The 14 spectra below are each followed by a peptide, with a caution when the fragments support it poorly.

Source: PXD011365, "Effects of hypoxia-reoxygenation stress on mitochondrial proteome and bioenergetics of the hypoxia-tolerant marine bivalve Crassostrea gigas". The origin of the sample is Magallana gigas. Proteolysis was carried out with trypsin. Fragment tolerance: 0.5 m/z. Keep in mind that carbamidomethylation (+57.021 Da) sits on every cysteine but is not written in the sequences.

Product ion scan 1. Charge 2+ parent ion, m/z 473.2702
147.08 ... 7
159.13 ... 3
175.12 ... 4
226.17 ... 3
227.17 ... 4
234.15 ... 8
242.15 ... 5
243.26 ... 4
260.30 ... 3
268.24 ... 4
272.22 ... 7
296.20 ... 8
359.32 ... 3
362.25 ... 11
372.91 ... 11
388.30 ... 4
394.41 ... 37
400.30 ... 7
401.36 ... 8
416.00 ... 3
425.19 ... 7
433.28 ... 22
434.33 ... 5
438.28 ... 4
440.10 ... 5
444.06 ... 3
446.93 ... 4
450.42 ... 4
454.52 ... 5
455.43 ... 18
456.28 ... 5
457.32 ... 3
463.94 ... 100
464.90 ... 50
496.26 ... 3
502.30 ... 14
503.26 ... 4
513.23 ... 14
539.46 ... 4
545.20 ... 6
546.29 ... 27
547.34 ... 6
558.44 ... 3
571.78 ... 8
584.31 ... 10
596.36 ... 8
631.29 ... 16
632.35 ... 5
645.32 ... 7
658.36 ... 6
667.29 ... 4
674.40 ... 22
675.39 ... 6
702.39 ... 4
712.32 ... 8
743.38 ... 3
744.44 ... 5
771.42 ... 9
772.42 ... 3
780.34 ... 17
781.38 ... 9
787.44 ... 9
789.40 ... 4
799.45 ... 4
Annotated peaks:
| m/z | ion |
|---|---|
| 147.08 | y1 |
| 234.15 | y2 |
| 362.25 | y3 |
| 433.28 | y4 |
| 546.29 | y5 |
| 674.40 | y6 |
| 787.44 | y7 |
| 394.41 | y7^2 |
| 159.13 | b2 |
| 272.22 | b3 |
| 400.30 | b4 |
| 513.23 | b5 |
| 584.31 | b6 |
| 712.32 | b7 |
| 799.45 | b8 |
| 496.26 | b5-NH3 |
| 771.42 | a8 |
| 463.94 | precursor-H2O^2 |
| 434.33 | y4 M+1 |
| 547.34 | y5 M+1 |
| 675.39 | y6 M+1 |
Shortlist:
1. SALQIAQSK	very strong
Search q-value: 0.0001
Neutral mass: 944.526 Da

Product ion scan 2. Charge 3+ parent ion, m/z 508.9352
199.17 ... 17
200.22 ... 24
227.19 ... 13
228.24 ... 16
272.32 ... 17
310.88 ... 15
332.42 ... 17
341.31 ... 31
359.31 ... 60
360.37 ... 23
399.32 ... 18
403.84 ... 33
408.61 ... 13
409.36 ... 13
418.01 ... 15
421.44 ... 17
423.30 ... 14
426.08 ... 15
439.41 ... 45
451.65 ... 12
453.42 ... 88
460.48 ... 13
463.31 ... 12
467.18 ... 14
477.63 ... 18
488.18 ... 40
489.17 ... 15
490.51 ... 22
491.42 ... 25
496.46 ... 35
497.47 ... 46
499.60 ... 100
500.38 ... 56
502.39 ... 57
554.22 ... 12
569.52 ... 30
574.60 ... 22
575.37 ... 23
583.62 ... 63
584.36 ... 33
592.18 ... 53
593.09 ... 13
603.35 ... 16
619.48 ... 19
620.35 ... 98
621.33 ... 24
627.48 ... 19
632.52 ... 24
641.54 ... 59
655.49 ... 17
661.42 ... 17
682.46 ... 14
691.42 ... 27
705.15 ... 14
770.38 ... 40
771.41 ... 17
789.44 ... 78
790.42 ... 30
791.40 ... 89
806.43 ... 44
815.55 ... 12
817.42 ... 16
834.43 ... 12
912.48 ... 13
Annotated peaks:
| m/z | ion |
|---|---|
| 272.32 | y2 |
| 359.31 | y3 |
| 620.35 | y5 |
| 310.88 | y5^2 |
| 834.43 | y7 |
| 418.01 | y7^2 |
| 467.18 | y8^2 |
| 691.42 | b7 |
| 806.43 | b8 |
| 403.84 | b8^2 |
| 453.42 | b9^2 |
| 627.48 | b12^2 |
| 603.35 | y5-NH3 |
| 817.42 | y7-NH3 |
| 621.33 | y5 M+1 |
Shortlist:
1. ANHVGIVDVNFSPR	strong
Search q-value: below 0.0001
Neutral mass: 1523.784 Da

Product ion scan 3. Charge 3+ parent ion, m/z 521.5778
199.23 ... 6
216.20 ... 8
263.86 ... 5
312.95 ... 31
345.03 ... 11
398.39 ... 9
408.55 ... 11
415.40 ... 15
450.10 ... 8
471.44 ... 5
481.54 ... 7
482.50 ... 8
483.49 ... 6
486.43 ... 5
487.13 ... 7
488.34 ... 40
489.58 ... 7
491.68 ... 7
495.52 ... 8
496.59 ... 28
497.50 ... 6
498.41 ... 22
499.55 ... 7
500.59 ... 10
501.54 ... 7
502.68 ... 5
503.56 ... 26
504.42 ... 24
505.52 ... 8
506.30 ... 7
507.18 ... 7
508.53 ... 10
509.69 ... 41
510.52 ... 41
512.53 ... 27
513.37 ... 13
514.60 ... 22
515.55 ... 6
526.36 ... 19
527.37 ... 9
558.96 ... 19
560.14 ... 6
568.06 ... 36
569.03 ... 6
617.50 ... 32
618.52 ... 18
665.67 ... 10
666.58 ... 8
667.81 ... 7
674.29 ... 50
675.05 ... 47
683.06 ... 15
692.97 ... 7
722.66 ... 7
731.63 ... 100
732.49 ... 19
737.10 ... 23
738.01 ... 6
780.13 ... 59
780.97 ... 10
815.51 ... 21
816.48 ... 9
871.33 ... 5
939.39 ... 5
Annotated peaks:
| m/z | ion |
|---|---|
| 312.95 | y5^2 |
| 503.56 | y8^2 |
| 568.06 | y9^2 |
| 617.50 | y10^2 |
| 674.29 | y11^2 |
| 731.63 | y12^2 |
| 488.34 | y12^3 |
| 216.20 | b2 |
| 939.39 | b8 |
| 558.96 | y9-H2O^2 |
Shortlist:
1. TNNVEHEDTGKYR	very strong
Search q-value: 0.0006
Neutral mass: 1561.712 Da

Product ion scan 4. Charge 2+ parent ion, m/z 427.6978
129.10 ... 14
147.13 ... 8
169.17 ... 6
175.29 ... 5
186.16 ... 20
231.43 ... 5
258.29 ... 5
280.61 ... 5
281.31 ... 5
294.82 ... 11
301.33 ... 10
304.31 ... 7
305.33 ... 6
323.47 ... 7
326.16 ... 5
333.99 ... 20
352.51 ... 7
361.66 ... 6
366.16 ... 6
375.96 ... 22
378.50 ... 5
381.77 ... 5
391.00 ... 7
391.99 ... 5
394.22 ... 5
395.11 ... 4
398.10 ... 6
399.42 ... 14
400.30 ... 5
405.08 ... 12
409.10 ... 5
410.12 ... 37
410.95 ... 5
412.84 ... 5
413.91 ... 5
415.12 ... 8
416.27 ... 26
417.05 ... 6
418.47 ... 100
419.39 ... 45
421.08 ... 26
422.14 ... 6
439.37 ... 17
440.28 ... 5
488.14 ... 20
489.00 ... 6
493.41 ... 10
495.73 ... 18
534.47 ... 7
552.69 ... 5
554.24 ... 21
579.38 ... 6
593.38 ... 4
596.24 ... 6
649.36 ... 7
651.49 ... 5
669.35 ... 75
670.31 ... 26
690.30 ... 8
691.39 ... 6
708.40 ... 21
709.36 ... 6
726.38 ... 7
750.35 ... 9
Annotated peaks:
| m/z | ion |
|---|---|
| 147.13 | y1 |
| 439.37 | y3 |
| 554.24 | y4 |
| 669.35 | y5 |
| 726.38 | y6 |
| 186.16 | b2 |
| 301.33 | b3 |
| 416.27 | b4 |
| 708.40 | b6 |
| 129.10 | y1-H2O |
| 169.17 | b2-NH3 |
| 690.30 | b6-H2O |
| 418.47 | precursor-H2O^2 |
| 440.28 | y3 M+1 |
| 670.31 | y5 M+1 |
Shortlist:
1. KGDDEYK	very strong
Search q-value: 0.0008
Neutral mass: 853.381 Da

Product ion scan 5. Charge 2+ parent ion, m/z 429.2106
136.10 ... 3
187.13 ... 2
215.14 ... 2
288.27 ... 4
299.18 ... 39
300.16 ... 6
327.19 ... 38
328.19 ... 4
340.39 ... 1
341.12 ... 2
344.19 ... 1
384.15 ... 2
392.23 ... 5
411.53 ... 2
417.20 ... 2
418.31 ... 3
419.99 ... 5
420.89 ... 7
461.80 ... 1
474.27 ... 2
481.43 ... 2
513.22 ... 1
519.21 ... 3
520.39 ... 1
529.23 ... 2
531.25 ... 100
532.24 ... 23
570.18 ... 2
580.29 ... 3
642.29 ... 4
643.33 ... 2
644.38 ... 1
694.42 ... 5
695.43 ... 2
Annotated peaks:
| m/z | ion |
|---|---|
| 288.27 | y2 |
| 474.27 | y4 |
| 531.25 | y5 |
| 694.42 | y6 |
| 327.19 | b2 |
| 384.15 | b3 |
| 299.18 | a2 |
| 532.24 | y5 M+1 |
| 695.43 | y6 M+1 |
Shortlist:
1. YYGGELR	very strong
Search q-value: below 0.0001
Neutral mass: 856.407 Da

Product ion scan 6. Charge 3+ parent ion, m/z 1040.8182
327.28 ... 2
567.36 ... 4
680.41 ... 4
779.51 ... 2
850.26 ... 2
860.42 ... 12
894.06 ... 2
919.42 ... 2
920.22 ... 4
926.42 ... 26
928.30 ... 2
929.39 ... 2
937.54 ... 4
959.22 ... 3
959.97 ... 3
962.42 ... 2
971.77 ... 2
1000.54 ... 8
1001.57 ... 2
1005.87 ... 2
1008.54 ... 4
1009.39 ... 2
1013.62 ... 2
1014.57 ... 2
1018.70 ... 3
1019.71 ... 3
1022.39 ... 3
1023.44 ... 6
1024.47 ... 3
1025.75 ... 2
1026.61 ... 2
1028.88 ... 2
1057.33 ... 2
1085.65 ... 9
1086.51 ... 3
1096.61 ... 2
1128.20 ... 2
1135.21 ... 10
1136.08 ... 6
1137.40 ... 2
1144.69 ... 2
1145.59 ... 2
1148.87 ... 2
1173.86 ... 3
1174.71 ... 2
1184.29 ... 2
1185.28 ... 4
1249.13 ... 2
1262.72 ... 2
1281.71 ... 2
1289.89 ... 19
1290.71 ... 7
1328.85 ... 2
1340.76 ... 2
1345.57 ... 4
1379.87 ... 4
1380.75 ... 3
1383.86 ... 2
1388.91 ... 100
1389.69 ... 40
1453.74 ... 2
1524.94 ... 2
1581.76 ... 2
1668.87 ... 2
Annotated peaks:
| m/z | ion |
|---|---|
| 937.54 | y7 |
| 1000.54 | y17^2 |
| 1085.65 | y19^2 |
| 1135.21 | y20^2 |
| 1289.89 | y23^2 |
| 860.42 | y23^3 |
| 1388.91 | y25^2 |
| 926.42 | y25^3 |
| 959.22 | y26^3 |
| 1008.54 | b11 |
| 1009.39 | b11 M+1 |
Shortlist:
1. SGTVPTPLVVGLGSACEVAMQEM(+15.99)EYDHAR	moderate
2. SGTVPTPLVVGLGSACEVAM(+15.99)QEMEYDHAR	very weak
Taxon: Magallana gigas
Neutral mass: 3119.433 Da

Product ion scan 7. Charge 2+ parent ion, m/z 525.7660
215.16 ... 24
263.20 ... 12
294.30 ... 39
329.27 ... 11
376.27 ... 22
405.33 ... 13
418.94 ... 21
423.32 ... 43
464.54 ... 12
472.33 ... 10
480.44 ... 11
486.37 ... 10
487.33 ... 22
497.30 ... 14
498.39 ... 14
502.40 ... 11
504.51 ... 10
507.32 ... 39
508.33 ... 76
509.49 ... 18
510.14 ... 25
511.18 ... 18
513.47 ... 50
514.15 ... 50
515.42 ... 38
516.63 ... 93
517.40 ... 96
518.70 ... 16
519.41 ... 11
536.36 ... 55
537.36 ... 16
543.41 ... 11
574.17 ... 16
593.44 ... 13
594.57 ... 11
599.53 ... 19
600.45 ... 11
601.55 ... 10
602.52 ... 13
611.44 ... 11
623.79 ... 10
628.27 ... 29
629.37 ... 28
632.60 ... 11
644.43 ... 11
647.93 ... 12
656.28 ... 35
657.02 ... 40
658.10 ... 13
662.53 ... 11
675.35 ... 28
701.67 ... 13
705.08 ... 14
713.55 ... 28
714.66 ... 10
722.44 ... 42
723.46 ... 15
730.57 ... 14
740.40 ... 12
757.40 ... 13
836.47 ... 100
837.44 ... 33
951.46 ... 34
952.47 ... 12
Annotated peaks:
| m/z | ion |
|---|---|
| 294.30 | y2 |
| 423.32 | y3 |
| 536.36 | y4 |
| 722.44 | y5 |
| 836.47 | y6 |
| 418.94 | y6^2 |
| 951.46 | y7 |
| 215.16 | b2 |
| 329.27 | b3 |
| 515.42 | b4 |
| 628.27 | b5 |
| 757.40 | b6 |
| 497.30 | b4-H2O |
| 740.40 | b6-NH3 |
| 516.63 | precursor-H2O^2 |
| 537.36 | y4 M+1 |
| 723.46 | y5 M+1 |
| 837.44 | y6 M+1 |
| 952.47 | y7 M+1 |
Shortlist:
1. VDNWIEFK	very strong
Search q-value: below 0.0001
Neutral mass: 1049.517 Da

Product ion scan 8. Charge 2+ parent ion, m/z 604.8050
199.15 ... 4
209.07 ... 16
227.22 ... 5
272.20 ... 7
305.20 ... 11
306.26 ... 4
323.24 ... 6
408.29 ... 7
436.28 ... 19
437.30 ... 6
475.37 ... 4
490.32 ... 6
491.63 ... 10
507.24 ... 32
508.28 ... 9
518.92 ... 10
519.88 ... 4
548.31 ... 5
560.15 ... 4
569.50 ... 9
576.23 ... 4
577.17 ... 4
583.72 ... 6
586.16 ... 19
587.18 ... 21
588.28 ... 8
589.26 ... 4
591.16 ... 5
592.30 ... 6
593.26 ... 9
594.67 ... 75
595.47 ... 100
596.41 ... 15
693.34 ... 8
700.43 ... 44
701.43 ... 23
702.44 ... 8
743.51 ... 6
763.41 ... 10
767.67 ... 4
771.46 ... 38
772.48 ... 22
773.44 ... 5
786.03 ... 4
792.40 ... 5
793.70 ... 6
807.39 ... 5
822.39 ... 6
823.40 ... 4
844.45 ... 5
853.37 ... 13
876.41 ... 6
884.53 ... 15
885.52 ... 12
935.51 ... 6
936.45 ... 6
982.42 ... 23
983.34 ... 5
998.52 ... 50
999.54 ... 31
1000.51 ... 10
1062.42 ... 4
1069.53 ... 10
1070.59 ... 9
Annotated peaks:
| m/z | ion |
|---|---|
| 507.24 | y4 |
| 594.67 | y5 |
| 693.34 | y6 |
| 853.37 | y7 |
| 982.42 | y8 |
| 491.63 | y8^2 |
| 548.31 | y9^2 |
| 227.22 | b2 |
| 1062.42 | b9 |
| 490.32 | y4-NH3 |
| 576.23 | y5-H2O |
| 577.17 | y5-NH3 |
| 209.07 | b2-H2O |
| 844.45 | b7-H2O |
| 199.15 | a2 |
| 595.47 | precursor-H2O^2 |
| 508.28 | y4 M+1 |
| 983.34 | y8 M+1 |
Shortlist:
1. LLECVSCVTK	very strong
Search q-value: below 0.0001
Taxon: Magallana gigas
Neutral mass: 1207.595 Da

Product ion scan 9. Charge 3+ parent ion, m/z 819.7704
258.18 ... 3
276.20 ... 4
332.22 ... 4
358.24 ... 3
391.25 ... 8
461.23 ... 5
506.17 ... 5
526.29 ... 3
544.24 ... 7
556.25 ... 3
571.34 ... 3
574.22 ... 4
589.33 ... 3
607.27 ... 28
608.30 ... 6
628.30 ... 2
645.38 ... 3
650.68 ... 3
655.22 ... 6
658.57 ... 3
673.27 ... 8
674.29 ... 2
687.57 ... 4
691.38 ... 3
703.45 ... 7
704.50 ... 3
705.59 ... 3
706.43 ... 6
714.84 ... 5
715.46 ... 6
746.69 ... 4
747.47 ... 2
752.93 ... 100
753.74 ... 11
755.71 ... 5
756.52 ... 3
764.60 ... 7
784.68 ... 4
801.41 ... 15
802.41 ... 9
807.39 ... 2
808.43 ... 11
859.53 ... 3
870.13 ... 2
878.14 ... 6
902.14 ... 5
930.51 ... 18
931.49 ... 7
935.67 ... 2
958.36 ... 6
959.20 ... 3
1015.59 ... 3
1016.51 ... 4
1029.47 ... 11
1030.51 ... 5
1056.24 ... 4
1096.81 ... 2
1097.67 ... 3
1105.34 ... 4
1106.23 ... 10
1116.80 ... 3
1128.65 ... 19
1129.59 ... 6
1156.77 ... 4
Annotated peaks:
| m/z | ion |
|---|---|
| 703.45 | y6 |
| 930.51 | y8 |
| 1029.47 | y9 |
| 1016.51 | b9 |
| 714.84 | b13^2 |
| 878.14 | b16^2 |
| 704.50 | y6 M+1 |
| 931.49 | y8 M+1 |
| 1030.51 | y9 M+1 |
Shortlist:
1. KTPQDFLGENANLVNLDQLVTK	strong
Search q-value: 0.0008
Neutral mass: 2456.289 Da

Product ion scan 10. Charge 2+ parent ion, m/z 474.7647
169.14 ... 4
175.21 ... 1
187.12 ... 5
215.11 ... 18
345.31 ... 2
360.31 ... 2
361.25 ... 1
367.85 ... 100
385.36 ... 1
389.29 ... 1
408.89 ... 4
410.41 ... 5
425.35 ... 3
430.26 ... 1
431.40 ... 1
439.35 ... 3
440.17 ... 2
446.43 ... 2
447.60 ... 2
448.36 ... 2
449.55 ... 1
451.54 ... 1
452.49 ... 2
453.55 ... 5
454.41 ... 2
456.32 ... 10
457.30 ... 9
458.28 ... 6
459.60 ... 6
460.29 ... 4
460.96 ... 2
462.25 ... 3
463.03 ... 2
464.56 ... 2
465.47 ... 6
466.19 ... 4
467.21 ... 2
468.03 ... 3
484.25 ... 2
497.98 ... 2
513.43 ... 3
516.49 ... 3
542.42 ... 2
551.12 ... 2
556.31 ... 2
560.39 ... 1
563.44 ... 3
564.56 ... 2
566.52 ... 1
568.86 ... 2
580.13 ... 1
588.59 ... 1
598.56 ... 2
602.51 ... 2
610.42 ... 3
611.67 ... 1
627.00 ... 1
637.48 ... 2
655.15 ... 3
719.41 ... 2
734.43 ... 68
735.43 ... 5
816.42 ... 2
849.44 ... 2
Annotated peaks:
| m/z | ion |
|---|---|
| 734.43 | y6 |
| 367.85 | y6^2 |
| 215.11 | b2 |
| 556.31 | b5 |
| 187.12 | a2 |
| 735.43 | y6 M+1 |
Shortlist:
1. VDPMLVFK	very strong
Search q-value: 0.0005
Neutral mass: 947.515 Da

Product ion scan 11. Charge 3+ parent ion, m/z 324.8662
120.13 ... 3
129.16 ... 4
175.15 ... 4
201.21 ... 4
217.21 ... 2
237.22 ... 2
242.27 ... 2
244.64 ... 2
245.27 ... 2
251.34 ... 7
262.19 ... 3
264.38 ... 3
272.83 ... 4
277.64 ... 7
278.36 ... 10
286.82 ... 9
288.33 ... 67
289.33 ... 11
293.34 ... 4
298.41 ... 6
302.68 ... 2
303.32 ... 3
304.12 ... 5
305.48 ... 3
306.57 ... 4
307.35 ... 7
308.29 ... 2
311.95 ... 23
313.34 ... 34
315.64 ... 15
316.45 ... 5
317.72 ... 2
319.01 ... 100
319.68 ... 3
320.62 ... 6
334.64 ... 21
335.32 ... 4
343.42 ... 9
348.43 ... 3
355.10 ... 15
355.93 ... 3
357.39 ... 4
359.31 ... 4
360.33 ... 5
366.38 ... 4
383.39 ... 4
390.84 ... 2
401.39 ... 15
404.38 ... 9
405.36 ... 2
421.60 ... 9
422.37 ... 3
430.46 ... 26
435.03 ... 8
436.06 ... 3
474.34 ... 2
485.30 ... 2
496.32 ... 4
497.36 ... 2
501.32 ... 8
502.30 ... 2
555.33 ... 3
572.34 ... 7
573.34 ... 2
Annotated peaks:
| m/z | ion |
|---|---|
| 175.15 | y1 |
| 288.33 | y2 |
| 401.39 | y3 |
| 572.34 | b6 |
| 286.82 | b6^2 |
| 343.42 | b7^2 |
| 319.01 | precursor-H2O^3 |
| 573.34 | b6 M+1 |
Shortlist:
1. QSAALTLLR	moderate
2. LKENSLIR	very weak
Neutral mass: 971.577 Da

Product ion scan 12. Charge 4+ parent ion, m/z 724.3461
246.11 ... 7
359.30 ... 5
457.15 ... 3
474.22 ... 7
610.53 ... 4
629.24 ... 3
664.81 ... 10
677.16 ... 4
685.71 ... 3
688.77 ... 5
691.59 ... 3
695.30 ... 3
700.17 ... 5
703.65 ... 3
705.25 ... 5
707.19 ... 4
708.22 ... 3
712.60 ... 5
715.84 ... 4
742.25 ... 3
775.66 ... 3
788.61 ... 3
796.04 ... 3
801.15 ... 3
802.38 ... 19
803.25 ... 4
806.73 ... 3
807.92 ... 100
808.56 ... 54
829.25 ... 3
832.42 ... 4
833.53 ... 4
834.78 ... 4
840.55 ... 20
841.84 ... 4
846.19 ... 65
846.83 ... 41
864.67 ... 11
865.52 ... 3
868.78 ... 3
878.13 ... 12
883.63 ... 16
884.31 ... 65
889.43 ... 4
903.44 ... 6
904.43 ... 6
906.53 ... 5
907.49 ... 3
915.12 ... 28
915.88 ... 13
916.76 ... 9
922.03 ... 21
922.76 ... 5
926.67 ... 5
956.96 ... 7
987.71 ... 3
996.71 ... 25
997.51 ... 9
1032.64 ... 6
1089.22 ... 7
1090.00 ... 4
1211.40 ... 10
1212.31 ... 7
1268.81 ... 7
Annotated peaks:
| m/z | ion |
|---|---|
| 864.67 | y14^2 |
| 915.12 | y15^2 |
| 996.71 | y16^2 |
| 664.81 | y16^3 |
| 1089.22 | y18^2 |
| 1211.40 | y20^2 |
| 807.92 | y20^3 |
| 1268.81 | y21^2 |
| 846.19 | y21^3 |
| 922.03 | y23^3 |
| 246.11 | b2 |
| 359.30 | b3 |
| 474.22 | b4 |
| 832.42 | b7 |
| 903.44 | b8 |
| 457.15 | b4-NH3 |
| 878.13 | y22-H2O^3 or y22-NH3^3 |
Shortlist:
1. MNIDPFNAYTDENIWHALQHSHLK	very strong
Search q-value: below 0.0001
Neutral mass: 2893.355 Da

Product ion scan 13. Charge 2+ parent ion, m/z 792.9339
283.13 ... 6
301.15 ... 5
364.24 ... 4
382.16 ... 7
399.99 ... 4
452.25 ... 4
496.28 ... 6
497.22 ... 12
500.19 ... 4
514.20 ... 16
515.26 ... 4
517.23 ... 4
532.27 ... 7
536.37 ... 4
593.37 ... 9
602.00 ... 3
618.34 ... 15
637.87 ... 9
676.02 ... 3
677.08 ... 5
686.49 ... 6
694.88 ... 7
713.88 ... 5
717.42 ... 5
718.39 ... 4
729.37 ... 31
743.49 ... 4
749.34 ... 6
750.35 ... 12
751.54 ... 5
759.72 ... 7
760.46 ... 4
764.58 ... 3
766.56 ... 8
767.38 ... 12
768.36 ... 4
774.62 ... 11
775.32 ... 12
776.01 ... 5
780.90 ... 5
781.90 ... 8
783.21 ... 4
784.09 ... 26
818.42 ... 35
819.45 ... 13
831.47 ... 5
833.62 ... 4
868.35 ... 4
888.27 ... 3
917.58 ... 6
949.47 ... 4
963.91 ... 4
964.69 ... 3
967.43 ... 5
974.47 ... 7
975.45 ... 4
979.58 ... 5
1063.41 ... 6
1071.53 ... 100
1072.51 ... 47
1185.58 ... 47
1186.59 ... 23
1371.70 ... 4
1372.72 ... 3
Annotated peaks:
| m/z | ion |
|---|---|
| 517.23 | y4 |
| 618.34 | y5 |
| 717.42 | y6 |
| 818.42 | y7 |
| 917.58 | y8 |
| 974.47 | y9 |
| 1071.53 | y10 |
| 536.37 | y10^2 |
| 1185.58 | y11 |
| 1371.70 | y13 |
| 686.49 | y13^2 |
| 743.49 | y14^2 |
| 301.15 | b3 |
| 514.20 | b5 |
| 767.38 | b8 |
| 868.35 | b9 |
| 967.43 | b10 |
| 500.19 | y4-NH3 |
| 283.13 | b3-H2O |
| 382.16 | b4-H2O |
| 496.28 | b5-H2O |
| 497.22 | b5-NH3 |
| 749.34 | b8-H2O |
| 750.35 | b8-NH3 |
| 949.47 | b10-H2O |
| 593.37 | y11^2 or b6-H2O |
| 784.09 | precursor-H2O^2 |
| 515.26 | b5 M+1 |
| 751.54 | b8-NH3 M+1 |
| 768.36 | b8 M+1 |
| 819.45 | y7 M+1 |
| 975.45 | y9 M+1 |
| 1072.51 | y10 M+1 |
| 1186.59 | y11 M+1 |
| 1372.72 | y13 M+1 |
Shortlist:
1. VNSVNPGVTVTELQK	very strong
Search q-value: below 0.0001
Neutral mass: 1583.853 Da

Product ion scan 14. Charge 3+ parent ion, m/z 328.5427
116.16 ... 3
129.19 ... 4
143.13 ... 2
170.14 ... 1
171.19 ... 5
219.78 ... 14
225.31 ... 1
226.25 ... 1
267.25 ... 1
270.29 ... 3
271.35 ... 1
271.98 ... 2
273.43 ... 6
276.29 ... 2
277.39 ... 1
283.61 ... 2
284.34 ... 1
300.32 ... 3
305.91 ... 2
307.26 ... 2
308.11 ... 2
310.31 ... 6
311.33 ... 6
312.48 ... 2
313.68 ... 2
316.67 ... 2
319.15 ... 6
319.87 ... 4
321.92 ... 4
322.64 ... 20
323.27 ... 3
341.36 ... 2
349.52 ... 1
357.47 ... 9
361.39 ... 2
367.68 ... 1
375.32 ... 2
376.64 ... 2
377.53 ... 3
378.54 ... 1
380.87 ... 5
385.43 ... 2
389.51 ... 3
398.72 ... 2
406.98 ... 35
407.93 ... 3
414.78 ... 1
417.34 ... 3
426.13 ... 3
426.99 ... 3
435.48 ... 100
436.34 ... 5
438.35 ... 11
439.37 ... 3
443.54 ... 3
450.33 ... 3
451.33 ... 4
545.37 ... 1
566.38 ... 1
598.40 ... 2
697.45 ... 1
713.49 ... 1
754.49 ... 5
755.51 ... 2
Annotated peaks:
| m/z | ion |
|---|---|
| 116.16 | y1 |
| 341.36 | y3 |
| 438.35 | y4 |
| 219.78 | y4^2 |
| 357.47 | y6^2 |
| 406.98 | y7^2 |
| 435.48 | y8^2 |
| 171.19 | b2 |
| 270.29 | b3 |
| 417.34 | b4 |
| 273.43 | b5^2 |
| 321.92 | b6^2 |
| 323.27 | y3-H2O |
| 322.64 | precursor-H2O^3 |
| 439.37 | y4 M+1 |
Shortlist:
1. LGVFKPPKP isolated at M+1	strong
2. LRPAKVSGR	very weak
Neutral mass: 982.606 Da (M+1 peak)